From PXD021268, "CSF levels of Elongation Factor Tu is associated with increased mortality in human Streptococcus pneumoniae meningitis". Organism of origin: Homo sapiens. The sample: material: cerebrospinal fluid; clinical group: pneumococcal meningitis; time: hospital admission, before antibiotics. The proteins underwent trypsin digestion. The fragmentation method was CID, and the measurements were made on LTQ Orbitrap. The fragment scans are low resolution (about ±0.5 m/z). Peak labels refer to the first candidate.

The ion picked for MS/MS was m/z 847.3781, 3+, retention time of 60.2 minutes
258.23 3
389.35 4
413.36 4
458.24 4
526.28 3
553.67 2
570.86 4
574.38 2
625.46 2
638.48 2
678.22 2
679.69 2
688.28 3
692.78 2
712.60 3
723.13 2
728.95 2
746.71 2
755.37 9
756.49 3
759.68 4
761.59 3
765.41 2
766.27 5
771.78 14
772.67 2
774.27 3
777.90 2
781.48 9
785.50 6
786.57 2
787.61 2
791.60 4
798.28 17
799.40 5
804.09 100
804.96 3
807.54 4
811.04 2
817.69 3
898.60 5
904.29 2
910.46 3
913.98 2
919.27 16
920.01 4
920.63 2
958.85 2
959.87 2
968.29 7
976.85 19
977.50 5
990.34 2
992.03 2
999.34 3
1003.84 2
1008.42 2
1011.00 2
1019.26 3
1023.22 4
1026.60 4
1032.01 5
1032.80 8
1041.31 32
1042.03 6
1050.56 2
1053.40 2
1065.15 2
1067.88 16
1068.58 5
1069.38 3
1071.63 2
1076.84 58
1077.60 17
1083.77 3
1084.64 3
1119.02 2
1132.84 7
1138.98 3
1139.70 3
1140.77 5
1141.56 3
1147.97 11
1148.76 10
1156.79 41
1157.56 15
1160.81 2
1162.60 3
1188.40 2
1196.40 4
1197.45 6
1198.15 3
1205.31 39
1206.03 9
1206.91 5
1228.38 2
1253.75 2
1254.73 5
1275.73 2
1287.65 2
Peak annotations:
m/z 771.78: y19+++
m/z 1008.42: b8-H2O
m/z 1032.80: b17++
m/z 1076.84: y18++ or b18++
m/z 1147.97: y19-H2O++ or y19-NH3++
m/z 1156.79: y19++ or y9
m/z 1205.31: y20-H2O++
m/z 1253.75: y10
m/z 1287.65: b11
Putative IDs:
- LDC[Carbamidomethyl]RHENTSSSPIQYEFSLTR: highly likely, 95%
Modified residues: carbamidomethylation on C3 | Formula: C107H166N32O38S | Explained intensity: 26% | Cleavages seen: 3 of 20 | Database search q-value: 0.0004 | Protein: Thy-1 membrane glycoprotein (THY1, P04216) | Taxon: Homo sapiens | Residues whose order the peaks leave open: L1-D2, C3-S11, P12-F17, S18-R21